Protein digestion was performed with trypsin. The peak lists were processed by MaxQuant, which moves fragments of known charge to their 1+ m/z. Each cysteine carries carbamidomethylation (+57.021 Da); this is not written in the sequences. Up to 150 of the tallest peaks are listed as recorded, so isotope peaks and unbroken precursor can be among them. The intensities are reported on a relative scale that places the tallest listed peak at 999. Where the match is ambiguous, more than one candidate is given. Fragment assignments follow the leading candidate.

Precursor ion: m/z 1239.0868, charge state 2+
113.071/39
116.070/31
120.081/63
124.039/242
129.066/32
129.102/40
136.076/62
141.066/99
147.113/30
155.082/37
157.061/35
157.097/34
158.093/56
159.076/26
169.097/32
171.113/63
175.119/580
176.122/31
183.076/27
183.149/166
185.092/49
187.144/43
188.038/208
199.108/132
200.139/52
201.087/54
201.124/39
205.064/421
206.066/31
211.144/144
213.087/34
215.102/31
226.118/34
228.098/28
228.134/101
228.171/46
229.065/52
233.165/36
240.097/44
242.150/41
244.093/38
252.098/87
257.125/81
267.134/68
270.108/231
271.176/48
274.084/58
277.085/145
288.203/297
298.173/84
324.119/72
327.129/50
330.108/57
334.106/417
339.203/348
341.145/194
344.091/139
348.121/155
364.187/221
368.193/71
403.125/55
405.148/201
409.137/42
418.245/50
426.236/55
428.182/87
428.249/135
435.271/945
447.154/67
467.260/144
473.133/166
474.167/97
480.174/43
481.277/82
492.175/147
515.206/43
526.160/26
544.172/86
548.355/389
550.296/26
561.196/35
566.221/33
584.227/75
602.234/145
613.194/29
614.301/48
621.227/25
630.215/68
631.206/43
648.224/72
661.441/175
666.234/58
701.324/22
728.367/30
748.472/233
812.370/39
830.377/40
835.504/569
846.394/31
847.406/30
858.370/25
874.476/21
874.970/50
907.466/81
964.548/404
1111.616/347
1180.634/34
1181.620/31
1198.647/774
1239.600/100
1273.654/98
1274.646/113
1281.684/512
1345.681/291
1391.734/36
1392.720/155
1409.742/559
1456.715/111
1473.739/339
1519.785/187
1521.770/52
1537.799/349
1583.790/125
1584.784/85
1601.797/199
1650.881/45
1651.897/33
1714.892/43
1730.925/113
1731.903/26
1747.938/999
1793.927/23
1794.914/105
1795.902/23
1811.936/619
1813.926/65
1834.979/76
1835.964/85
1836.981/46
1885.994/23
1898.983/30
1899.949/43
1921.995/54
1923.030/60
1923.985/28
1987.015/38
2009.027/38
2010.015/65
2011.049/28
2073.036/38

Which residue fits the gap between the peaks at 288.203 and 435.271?
Taking the difference yields 147.068, in agreement with phenylalanine (F), residue mass 147.068.

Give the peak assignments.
{"175.119": "y1+ +R", "288.203": "y2+ +L", "435.271": "y3+ +F", "548.355": "y4+ +I", "661.441": "y5+ +L", "748.472": "y6+ +S", "835.504": "y7+ +S", "964.548": "y8+ +E", "1111.616": "y9+ +F", "1198.647": "y10+ +S", "1345.681": "y11+ +M[Oxidation]", "1473.739": "y12+ +Q", "1601.797": "y13+ +Q", "1714.892": "y14+ +L", "1811.936": "y15+ +P", "1898.983": "y16+ +S", "2073.036": "y18+ +SS", "205.064": "b2+ +GM[Oxidation]", "334.106": "b3+ +E", "405.148": "b4+ +A", "492.175": "b5+ +S", "666.234": "b7+ +SS", "158.093": "y1-NH3+", "271.176": "y2-NH3+", "418.245": "y3-NH3+", "1180.634": "y10-H2O+", "1181.620": "y10-NH3+", "1281.684": "y11-CH4SO+", "1409.742": "y12-CH4SO+", "1456.715": "y12-NH3+", "728.367": "y12-H2O++", "1537.799": "y13-CH4SO+", "1583.790": "y13-H2O+", "1650.881": "y14-CH4SO+", "1747.938": "y15-CH4SO+", "1793.927": "y15-H2O+", "1794.914": "y15-NH3+", "1834.979": "y16-CH4SO+", "1921.995": "y17-CH4SO+", "2009.027": "y18-CH4SO+", "141.066": "b2-CH4SO+", "270.108": "b3-CH4SO+", "341.145": "b4-CH4SO+", "474.167": "b5-H2O+", "515.206": "b6-CH4SO+", "561.196": "b6-H2O+", "648.224": "b7-H2O+", "858.370": "b9-H2O+", "157.097": "internal SP-CO", "159.076": "internal AS", "183.076": "internal EA-H2O", "183.149": "internal PL-CO", "185.092": "internal SP", "201.087": "internal EA", "201.124": "internal SL", "211.144": "internal PL", "242.150": "internal LQ", "257.125": "internal QQ", "277.085": "internal M[Oxidation]E", "339.203": "internal PLQ", "348.121": "internal M[Oxidation]EA", "426.236": "internal SPLQ", "467.260": "internal PLQQ", "614.301": "internal PLQQM[Oxidation]", "701.324": "internal PLQQM[Oxidation]S", "120.081": "imm. F", "176.122": "y1+ M+1", "206.066": "b2+ M+1", "1584.784": "y13-H2O+ M+1", "1651.897": "y14-CH4SO+ M+1", "2010.015": "y18-CH4SO+ M+1"}

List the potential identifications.
* GM[Oxidation]EASSSPLQQM[Oxidation]SFESSLIFLR, firm, 99%